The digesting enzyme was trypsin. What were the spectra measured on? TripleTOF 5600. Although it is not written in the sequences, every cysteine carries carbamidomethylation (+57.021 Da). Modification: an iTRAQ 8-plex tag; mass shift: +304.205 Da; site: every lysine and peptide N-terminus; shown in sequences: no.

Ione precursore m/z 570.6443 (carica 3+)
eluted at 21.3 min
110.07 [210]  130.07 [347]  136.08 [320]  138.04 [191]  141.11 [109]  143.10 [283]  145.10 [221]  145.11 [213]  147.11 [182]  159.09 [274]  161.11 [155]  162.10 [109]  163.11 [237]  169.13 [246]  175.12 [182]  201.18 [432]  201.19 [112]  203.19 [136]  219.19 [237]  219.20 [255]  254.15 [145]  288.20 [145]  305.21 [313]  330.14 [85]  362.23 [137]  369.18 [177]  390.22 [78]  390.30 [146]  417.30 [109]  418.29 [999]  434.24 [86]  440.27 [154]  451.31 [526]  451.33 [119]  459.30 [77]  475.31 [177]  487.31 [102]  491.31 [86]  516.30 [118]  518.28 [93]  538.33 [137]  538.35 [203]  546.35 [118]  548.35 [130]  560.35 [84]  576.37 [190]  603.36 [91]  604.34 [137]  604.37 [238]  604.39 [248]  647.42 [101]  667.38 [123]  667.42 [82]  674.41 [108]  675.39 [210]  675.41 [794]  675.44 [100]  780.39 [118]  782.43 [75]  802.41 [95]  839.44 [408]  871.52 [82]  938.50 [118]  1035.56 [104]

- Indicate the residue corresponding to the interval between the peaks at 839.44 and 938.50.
  With a residue mass of 99.07, valine (V) matches the gap of 99.06.

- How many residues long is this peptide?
  The peptide is 10 residues long.

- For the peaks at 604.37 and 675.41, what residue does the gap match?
  Measured gap 71.04 versus residue mass 71.04: a match to alanine (A).

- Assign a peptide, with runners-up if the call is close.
  1. IWAPVGDESK [99%]

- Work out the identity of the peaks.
  418.29	b1+
675.41	b3+
451.31	y1+
839.44	y5+
305.21	whole tag
159.09	imm. W
604.37	b2+
538.35	y2+
576.37	a2+
369.18	internal-PVGD
390.30	a1+
667.38	y3+
938.50	y6+
1035.56	y7+
647.42	a3+
518.28	y7++
871.52	b5+
782.43	y4+